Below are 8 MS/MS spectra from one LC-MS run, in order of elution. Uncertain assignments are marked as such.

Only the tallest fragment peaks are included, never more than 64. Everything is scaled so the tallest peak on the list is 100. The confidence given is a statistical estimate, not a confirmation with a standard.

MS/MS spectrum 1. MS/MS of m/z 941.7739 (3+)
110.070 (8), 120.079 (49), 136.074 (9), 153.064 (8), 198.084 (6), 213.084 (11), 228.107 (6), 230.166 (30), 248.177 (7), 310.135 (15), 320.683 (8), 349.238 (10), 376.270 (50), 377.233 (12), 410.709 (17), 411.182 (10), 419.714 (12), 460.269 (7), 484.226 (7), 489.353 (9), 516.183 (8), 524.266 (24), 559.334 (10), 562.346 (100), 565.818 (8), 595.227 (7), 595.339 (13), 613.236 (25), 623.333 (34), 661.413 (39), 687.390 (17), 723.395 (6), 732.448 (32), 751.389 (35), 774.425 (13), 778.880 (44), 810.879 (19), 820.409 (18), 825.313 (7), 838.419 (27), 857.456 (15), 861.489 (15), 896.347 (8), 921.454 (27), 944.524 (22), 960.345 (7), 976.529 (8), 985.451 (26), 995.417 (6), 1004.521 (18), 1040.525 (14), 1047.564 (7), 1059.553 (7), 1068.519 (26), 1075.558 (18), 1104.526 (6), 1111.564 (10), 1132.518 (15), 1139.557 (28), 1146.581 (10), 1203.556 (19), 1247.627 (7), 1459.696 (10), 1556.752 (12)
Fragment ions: {"376.270": "y1", "562.346": "y2", "661.413": "y3", "732.448": "y4", "861.489": "y5", "810.879": "y12++", "377.233": "b1", "985.451": "b6", "1132.518": "b7", "1203.556": "b8", "944.524": "y6-CH4SO", "1059.553": "y7-CH4SO", "1146.581": "y8-CH4SO", "1247.627": "y9-CH4SO", "1459.696": "y11-CH4SO", "1556.752": "y12-CH4SO", "778.880": "y12-CH4SO++", "349.238": "a1", "1104.526": "a7", "310.135": "internal PPD", "411.182": "internal PPDT", "516.183": "internal PDTSD", "613.236": "internal PPDTSD", "120.079": "Imm-F", "230.166": "tag ion"}
Putative IDs:
1. [TMT6plex]-FM[Dioxidation]VQSMFAPPDTSDM[Oxidation]EAVWK[TMT6plex] - very low
2. [TMT6plex]-FMVQSM[Dioxidation]FAPPDTSDM[Oxidation]EAVWK[TMT6plex] - very low
Measured neutral mass: 2822.300 Da

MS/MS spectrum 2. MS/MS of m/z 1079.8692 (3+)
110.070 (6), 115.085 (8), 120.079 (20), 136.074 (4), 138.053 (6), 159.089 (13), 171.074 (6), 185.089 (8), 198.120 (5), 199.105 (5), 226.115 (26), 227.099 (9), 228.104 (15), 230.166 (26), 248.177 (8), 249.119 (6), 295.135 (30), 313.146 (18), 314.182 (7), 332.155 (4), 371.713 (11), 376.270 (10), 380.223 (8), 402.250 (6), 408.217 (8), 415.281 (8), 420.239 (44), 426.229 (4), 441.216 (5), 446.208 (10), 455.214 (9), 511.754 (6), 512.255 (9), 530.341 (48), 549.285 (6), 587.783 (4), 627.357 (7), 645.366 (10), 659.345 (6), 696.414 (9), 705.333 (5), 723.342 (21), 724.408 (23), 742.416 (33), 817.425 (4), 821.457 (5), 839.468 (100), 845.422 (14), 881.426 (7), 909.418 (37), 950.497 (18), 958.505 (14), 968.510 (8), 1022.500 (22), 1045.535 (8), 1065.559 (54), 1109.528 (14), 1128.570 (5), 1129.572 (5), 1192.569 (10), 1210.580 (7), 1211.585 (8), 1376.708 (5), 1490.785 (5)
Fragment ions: {"530.341": "y3", "645.366": "y4", "742.416": "y5", "371.713": "y5++", "839.468": "y6", "420.239": "y6++", "968.510": "y7", "1065.559": "y8", "1490.785": "y12", "402.250": "b2", "549.285": "b3", "723.342": "b5", "909.418": "b6", "1022.500": "b7", "1109.528": "b8", "1210.580": "b9", "627.357": "y4-H2O", "950.497": "y7-H2O", "1376.708": "y11-NH3", "659.345": "b5-CH4SO", "705.333": "b5-H2O", "845.422": "b6-CH4SO", "958.505": "b7-CH4SO", "1045.535": "b8-CH4SO", "1192.569": "b9-H2O", "881.426": "a6", "198.120": "internal PQ-CO", "199.105": "internal TP", "226.115": "internal PQ", "227.099": "internal PE", "249.119": "internal TF", "295.135": "internal PQS-H2O", "313.146": "internal PQS", "415.281": "internal GK[TMT6plex]", "426.229": "internal PQSL", "724.408": "internal PPN[Deamidated]GK[TMT6plex]", "120.079": "Imm-F", "159.089": "Imm-W", "230.166": "tag ion", "1211.585": "b9 13C"}
Putative IDs:
1. [TMT6plex]-TAM[Oxidation]SSWLSTFTTSTPQSLPEPPN[Deamidated]GK[TMT6plex]P - high
Error: -14.2 ppm
Matched intensity: 81%
Measured neutral mass: 3236.586 Da

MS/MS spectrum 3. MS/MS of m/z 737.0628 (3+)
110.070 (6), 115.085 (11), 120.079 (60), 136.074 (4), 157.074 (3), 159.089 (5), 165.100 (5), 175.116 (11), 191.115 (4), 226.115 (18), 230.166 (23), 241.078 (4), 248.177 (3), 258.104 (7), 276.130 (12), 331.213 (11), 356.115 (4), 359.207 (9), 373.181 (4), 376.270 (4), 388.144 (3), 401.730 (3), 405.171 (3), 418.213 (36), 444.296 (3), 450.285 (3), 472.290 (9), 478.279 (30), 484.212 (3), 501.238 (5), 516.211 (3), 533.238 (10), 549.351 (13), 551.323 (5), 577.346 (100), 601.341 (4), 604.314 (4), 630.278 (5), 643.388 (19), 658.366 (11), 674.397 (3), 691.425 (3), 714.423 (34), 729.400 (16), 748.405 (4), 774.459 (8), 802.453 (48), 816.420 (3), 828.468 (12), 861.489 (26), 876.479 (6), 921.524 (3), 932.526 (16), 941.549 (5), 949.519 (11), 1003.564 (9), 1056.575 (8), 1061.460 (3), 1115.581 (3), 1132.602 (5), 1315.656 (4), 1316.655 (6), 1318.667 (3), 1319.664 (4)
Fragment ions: {"643.388": "y4", "714.423": "y5", "861.489": "y6", "932.526": "y7", "1003.564": "y8", "1132.602": "y9", "331.213": "b1", "478.279": "b2", "577.346": "b3", "674.397": "b4", "802.453": "b5", "949.519": "b6", "1115.581": "y9-NH3", "450.285": "a2", "549.351": "a3", "774.459": "a5", "921.524": "a6", "226.115": "internal PQ", "258.104": "internal QE", "276.130": "internal QF", "373.181": "internal PQF", "405.171": "internal FQE", "501.238": "internal PQFQ", "630.278": "internal PQFQE", "120.079": "Imm-F", "230.166": "tag ion"}
Putative IDs:
1. [TMT6plex]-TFVPQFQEAAFAN[Ammonia-loss]GK[TMT6plex]L - medium
Measured neutral mass: 2208.167 Da

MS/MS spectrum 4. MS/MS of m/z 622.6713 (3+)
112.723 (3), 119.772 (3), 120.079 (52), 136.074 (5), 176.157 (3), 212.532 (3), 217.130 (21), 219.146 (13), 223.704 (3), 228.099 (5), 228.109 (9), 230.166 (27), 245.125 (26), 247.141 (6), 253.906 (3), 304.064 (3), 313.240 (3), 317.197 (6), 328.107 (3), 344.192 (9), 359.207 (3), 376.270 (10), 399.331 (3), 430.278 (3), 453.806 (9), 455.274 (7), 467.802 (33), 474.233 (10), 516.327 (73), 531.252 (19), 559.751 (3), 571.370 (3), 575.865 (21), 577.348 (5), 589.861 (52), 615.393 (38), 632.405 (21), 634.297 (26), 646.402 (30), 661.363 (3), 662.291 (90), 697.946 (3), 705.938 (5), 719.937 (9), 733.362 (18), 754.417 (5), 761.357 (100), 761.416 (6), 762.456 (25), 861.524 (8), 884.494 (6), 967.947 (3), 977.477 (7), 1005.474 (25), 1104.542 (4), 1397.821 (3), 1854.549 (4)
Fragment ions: {"376.270": "y1", "516.327": "y3", "615.393": "y4", "762.456": "y5", "861.524": "y6", "359.207": "b1", "474.233": "b2", "531.252": "b3", "662.291": "b4", "761.357": "b5", "1005.474": "b7", "1104.542": "b8", "634.297": "a4", "733.362": "a5", "977.477": "a7", "217.130": "internal PF-CO", "219.146": "internal FV-CO", "245.125": "internal PF", "247.141": "internal FV", "344.192": "internal VPF", "120.079": "Imm-F", "230.166": "tag ion"}
Putative IDs:
1. [TMT6plex]-EDGMVPFVFVGT[Dehydrated]K[TMT6plex] - fairly high
Error: -13.0 ppm
Matched intensity: 68%
Measured neutral mass: 1864.992 Da

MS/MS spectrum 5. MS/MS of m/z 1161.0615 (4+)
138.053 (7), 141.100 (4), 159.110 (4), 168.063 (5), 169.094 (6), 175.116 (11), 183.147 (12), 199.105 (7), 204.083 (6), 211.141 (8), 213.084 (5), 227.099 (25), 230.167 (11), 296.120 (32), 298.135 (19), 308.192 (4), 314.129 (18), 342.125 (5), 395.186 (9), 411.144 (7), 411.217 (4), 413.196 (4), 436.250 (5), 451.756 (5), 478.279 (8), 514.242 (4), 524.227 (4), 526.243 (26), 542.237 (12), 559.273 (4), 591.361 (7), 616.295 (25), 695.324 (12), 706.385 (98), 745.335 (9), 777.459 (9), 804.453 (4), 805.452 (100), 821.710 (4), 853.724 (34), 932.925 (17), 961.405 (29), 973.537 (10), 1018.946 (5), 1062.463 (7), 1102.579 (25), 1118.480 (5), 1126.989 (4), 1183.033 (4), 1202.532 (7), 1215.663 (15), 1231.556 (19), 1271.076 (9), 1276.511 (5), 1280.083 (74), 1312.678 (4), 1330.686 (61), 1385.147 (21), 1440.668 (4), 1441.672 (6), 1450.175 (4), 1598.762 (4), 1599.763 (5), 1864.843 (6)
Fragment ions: {"175.116": "y1", "559.273": "y5", "616.295": "y6", "745.335": "y7", "961.405": "y9", "1276.511": "y12", "1864.843": "y16", "932.925": "y16++", "1018.946": "y18++", "1062.463": "y19++", "1183.033": "y21++", "1231.556": "y22++", "1280.083": "y23++", "853.724": "y23+++", "1385.147": "y25++", "478.279": "b2", "591.361": "b3", "706.385": "b4", "805.452": "b5", "973.537": "b7", "1102.579": "b8", "1215.663": "b9", "1330.686": "b10", "1271.076": "y23-H2O++", "1440.668": "y26-H2O++", "1312.678": "b10-H2O", "777.459": "a5", "141.100": "internal PA-CO", "169.094": "internal PA", "183.147": "internal PL-CO", "199.105": "internal PE-CO", "211.141": "internal PL", "213.084": "internal DP", "227.099": "internal PE", "296.120": "internal PES-H2O", "298.135": "internal PAE", "308.192": "internal PLP", "314.129": "internal PES", "342.125": "internal DPE", "411.217": "internal PAEL", "413.196": "internal PESV", "436.250": "internal PPLQ", "526.243": "internal PAELD", "542.237": "internal PESVE", "230.167": "tag ion"}
Putative IDs:
1. [TMT6plex]-TFLDVPAELDPESVEPLPPLQSGDSGSK[TMT6plex]AEDSEEGPGTER picked at isotope +1 - fairly high
Matched intensity: 89%
Measured neutral mass: 4640.217 Da (M+1 peak)

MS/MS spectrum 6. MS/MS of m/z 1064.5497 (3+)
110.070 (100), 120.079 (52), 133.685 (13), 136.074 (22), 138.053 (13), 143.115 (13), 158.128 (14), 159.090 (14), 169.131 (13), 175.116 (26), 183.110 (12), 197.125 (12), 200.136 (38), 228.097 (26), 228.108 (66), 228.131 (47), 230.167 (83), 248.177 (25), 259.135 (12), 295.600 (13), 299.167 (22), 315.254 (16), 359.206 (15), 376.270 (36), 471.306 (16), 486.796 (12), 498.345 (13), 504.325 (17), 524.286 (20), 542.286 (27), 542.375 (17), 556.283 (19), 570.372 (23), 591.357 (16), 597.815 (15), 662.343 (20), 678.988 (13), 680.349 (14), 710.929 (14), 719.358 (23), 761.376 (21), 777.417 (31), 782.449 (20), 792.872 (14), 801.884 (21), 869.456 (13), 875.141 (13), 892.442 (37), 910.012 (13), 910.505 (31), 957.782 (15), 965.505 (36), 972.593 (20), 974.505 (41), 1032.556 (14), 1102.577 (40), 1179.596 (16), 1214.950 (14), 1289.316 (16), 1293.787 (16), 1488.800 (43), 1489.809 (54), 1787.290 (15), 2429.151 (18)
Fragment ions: {"175.116": "y1", "965.505": "y7", "1179.596": "y9", "1488.800": "y12", "471.306": "b2", "570.372": "b3", "974.505": "b6", "556.283": "b7++", "801.884": "b11++", "782.449": "b5-CH4SO", "910.505": "b6-CH4SO", "792.872": "b11-H2O++", "315.254": "a1", "542.375": "a3", "110.070": "Imm-H", "120.079": "Imm-F", "136.074": "Imm-Y", "230.167": "tag ion", "1489.809": "y12 13C"}
Putative IDs:
1. [TMT6plex]-IQVM[Oxidation]EQHFQDTVPVIVDYC[Carbamidomethyl]LLLQR picked at isotope +2 - fairly high
Matched intensity: 42%
Measured neutral mass: 3190.627 Da (M+2 peak)

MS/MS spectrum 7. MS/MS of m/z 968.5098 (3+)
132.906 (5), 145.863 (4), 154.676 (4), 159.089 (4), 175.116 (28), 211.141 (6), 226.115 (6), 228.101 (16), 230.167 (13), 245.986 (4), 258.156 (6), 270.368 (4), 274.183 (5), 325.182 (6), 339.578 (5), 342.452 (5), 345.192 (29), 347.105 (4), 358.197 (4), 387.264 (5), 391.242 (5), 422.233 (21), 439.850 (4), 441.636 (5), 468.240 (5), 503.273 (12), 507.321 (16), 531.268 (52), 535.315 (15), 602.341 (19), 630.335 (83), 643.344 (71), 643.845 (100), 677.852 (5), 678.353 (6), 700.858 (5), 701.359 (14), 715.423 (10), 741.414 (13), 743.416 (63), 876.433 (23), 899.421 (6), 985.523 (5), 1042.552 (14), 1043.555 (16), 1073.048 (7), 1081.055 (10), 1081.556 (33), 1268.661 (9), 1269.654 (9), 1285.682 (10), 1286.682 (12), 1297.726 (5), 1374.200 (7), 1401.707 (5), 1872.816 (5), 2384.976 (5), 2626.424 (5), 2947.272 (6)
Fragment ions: {"175.116": "y1", "274.183": "y2", "387.264": "y3", "741.414": "y6", "985.523": "y8", "1042.552": "y9", "1285.682": "y11", "643.344": "y11++", "700.858": "y12++", "1081.055": "y19++", "345.192": "b1", "531.268": "b2", "630.335": "b3", "743.416": "b4", "1268.661": "y11-NH3", "1073.048": "b17-H2O++", "503.273": "a2", "602.341": "a3", "715.423": "a4", "211.141": "internal IP", "226.115": "internal PQ", "325.182": "internal PIN", "422.233": "internal PPIN", "468.240": "internal PQEL", "535.315": "internal PPINL", "159.089": "Imm-W", "230.167": "tag ion", "643.845": "y11++ 13C", "1043.555": "y9 13C", "1269.654": "y11-NH3 13C", "1286.682": "y11 13C"}
Putative IDs:
1. [TMT6plex]-DWVIPPINLPEN[Deamidated]SRGPFPQELVR - fairly high
Error: -16.1 ppm
Matched intensity: 75%
Measured neutral mass: 2902.508 Da

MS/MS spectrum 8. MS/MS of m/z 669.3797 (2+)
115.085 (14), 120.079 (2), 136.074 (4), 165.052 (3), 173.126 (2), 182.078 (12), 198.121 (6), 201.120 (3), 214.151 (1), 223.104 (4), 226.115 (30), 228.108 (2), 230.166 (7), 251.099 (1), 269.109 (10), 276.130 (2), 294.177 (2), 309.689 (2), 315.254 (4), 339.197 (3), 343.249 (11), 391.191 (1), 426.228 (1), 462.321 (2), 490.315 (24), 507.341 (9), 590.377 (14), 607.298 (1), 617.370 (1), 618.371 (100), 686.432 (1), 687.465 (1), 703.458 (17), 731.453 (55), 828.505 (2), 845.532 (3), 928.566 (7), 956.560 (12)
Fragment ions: {"182.078": "y1", "269.109": "y2", "607.298": "y5", "343.249": "b1", "490.315": "b2", "618.371": "b3", "731.453": "b4", "828.505": "b5", "956.560": "b6", "251.099": "y2-H2O", "315.254": "a1", "462.321": "a2", "590.377": "a3", "703.458": "a4", "928.566": "a6", "173.126": "internal IS-CO", "198.121": "internal PQ-CO", "201.120": "internal IS", "226.115": "internal PQ", "276.130": "internal FQ", "339.197": "internal QIP", "426.228": "internal PQIS", "120.079": "Imm-F", "136.074": "Imm-Y", "230.166": "tag ion"}
Putative IDs:
1. [TMT6plex]-LFQIPQISY - high
Error: -10.9 ppm
Matched intensity: 88%
Measured neutral mass: 1336.745 Da

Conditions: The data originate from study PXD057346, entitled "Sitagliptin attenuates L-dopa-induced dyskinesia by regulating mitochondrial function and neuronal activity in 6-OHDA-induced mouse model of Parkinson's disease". The sample originates from Mus musculus. Conditions of this sample: run type: fraction series; material: striatum; mixed conditions: vehicle + L-dopa and sitagliptin + L-dopa; fraction: fraction 09. The peptides come from proteins digested with trypsin. The instrument was Orbitrap Exploris 240, and the fragmentation method was HCD.